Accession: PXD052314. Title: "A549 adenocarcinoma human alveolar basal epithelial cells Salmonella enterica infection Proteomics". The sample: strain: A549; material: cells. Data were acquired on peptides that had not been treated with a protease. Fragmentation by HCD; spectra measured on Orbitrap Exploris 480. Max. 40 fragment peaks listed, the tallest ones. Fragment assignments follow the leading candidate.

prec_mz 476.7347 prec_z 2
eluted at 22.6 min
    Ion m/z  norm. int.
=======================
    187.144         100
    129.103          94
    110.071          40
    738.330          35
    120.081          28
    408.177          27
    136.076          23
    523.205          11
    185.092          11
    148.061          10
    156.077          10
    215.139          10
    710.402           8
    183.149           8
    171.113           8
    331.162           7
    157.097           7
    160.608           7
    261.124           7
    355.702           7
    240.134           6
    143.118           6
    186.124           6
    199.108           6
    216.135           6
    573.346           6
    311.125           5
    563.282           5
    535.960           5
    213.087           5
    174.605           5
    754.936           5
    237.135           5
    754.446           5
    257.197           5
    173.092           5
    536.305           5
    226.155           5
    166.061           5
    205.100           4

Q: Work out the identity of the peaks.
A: 148.061 is y1 | 311.125 is y2 | 408.177 is y3 | 523.205 is y4 | 738.330 is y6 | 215.139 is b2 | 187.144 is a2 | 331.162 is int. SKD | 136.076 is immonium Y

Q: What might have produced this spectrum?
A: TISKDPYE (confidence 0.99)

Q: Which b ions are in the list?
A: b2.

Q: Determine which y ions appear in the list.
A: y1, y2, y3, y4 and y6.